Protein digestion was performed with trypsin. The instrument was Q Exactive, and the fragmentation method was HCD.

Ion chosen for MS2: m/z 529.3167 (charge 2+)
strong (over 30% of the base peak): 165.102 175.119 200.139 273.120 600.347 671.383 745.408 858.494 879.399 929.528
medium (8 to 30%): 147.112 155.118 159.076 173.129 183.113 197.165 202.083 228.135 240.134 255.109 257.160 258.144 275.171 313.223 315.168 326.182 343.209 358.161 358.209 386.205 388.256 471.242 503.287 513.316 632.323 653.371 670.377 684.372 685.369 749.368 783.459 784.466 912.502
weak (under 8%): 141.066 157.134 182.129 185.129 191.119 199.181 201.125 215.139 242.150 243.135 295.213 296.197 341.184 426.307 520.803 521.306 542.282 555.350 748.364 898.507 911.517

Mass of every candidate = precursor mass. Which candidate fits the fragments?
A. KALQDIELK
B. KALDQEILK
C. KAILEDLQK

Selected: C, KAILEDLQK. Totals of matched b and y ions: 7 for A, 7 for B and 15 for C.

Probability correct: 99%
Marked peaks: 147.112 [y1]; 182.129 [b2-H2O]; 183.113 [b2-NH3]; 200.139 [b2]; 257.160 [y2-H2O]; 258.144 [y2-NH3]; 275.171 [y2]; 295.213 [b3-H2O]; 296.197 [b3-NH3]; 313.223 [b3]; 358.161 [internal-LED]; 388.256 [y3]; 426.307 [b4]; 471.242 [internal-ILED]; 503.287 [y4]; 520.803 [precursor-NH3^2]; 521.306 [precursor-NH3^2+i]; 555.350 [b5]; 632.323 [y5]; 670.377 [b6]; 745.408 [y6]; 783.459 [b7]; 858.494 [y7]; 911.517 [b8]; 912.502 [y8-NH3]; 929.528 [y8]
Another precursor seems to contribute: ASNLASGIPAR, 2+, precursor 528.79. Ions: 159.076 [b2]; 175.119 [y1]; 273.120 [b3]; 343.209 [y3]; 386.205 [b4]; 513.316 [y5]; 600.347 [y6]; 671.383 [y7]; 784.466 [y8]; 898.507 [y9]